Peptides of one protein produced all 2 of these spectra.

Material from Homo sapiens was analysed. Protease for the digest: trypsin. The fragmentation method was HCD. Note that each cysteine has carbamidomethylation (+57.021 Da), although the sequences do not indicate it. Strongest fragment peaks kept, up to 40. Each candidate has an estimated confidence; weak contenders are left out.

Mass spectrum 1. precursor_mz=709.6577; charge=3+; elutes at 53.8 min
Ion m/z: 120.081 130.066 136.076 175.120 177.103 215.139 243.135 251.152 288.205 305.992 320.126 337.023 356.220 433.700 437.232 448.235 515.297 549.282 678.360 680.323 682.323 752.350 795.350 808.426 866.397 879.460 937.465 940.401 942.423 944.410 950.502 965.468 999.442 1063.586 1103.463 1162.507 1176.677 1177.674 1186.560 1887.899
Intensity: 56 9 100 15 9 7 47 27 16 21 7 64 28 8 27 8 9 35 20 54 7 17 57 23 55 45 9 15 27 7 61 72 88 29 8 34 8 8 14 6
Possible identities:
1. IHWWENVYGFDMTCIR (prob. 99%)
Ions assigned: immonium F 120.081, immonium Y 136.076, y1 175.120, b2 251.152, y2 288.205, GFD internal 320.126, b6²⁺ 433.700, b3 437.232, y3 448.235, y4 549.282, y5 680.323, b5 752.350, y6 795.350, b6 866.397, a7 937.465, y7 942.423, b7 965.468, y8 999.442, y9 1162.507

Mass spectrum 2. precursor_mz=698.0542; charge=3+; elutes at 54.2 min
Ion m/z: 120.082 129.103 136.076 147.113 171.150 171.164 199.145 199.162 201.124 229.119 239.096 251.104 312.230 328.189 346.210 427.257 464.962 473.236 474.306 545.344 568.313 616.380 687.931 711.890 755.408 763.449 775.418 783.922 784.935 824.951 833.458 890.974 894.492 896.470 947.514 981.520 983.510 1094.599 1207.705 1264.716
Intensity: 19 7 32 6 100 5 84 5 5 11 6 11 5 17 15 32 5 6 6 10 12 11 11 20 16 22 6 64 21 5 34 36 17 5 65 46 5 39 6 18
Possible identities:
1. VVLDVGSGTGILSMFAAKAGAK (prob. 99%)
Ions assigned: immonium F 120.082, y1-H2O 129.103, y1 147.113, a2 171.150, b2 199.145, y2-NH3 201.124, LD internal 229.119, b3 312.230, VLD internal 328.189, y4 346.210, b4 427.257, y5 474.306, y6 545.344, y7 616.380, y15²⁺ 711.890, y16²⁺ 755.408, y8 763.449, y17-NH3²⁺ 775.418, y17²⁺ 783.922, y18-NH3²⁺ 824.951, y18²⁺ 833.458, y19²⁺ 890.974, y9 894.492, y20²⁺ 947.514, y10 981.520, y11 1094.599, y12 1207.705, y13 1264.716

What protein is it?
Protein arginine N-methyltransferase 8 (PRMT8, Q9NR22).

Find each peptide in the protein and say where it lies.
VVLDVGSGTGILSMFAAKAGAK (114-135), IHWWENVYGFDMTCIR (236-251).

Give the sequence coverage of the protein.
38 of 394 residues; coverage 10%.